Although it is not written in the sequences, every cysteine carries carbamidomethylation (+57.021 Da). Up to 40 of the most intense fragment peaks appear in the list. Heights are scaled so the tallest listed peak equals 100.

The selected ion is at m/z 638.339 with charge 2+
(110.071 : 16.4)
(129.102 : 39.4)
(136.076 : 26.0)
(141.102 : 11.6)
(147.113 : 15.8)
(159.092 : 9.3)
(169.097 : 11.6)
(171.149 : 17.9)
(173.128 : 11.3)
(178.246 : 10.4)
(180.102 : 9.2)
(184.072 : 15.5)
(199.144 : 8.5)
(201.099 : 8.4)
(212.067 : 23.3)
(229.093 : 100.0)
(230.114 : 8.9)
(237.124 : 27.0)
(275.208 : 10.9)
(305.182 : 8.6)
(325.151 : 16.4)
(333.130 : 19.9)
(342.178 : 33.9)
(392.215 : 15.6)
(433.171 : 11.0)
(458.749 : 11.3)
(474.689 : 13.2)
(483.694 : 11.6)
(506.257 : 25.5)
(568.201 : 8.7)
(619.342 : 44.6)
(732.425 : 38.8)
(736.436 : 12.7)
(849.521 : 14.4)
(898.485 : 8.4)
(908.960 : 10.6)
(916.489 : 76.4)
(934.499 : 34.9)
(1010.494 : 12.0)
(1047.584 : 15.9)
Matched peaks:
* 129.102 = y1-H2O
* 147.113 = y1
* 159.092 = imm(W)
* 201.099 = a2
* 212.067 = b2-NH3
* 229.093 = b2
* 305.182 = y3
* 325.151 = b3-NH3
* 342.178 = b3
* 392.215 = y4
* 458.749 = y8-H2O++
* 506.257 = y5
* 619.342 = y6
* 732.425 = y7
* 916.489 = y8-H2O
* 934.499 = y8
* 1047.584 = y9
Call: NNLW[Oxidation]ILNSGTK
Estimated probability: 0.90
Close rivals: nothing close
Monoisotopic mass: 1274.6619 Da; Cleavages seen: 8 of 10; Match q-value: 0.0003; Measured neutral mass: 1274.663 Da; Order not fixed by the main ion series: G9-T10

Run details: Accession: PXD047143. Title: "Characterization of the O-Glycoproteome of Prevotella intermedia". This one is from Prevotella intermedia ATCC 25611 = DSM 20706. Prevotella intermedia was fractionated into membrane, soluble, detergent-extracted inner membrane and outer membrane vesicle samples to characterise its O-glycoproteome. Some membrane and vesicle samples were partially deglycosylated with trifluoromethanesulfonic acid. Proteins were separated by SDS-PAGE into 12 gel segments, digested and analysed by LC-MS/MS. Sample conditions: strain: ATCC 25611. Enzyme used for proteolysis: trypsin. The peptides were measured on Orbitrap Fusion Lumos.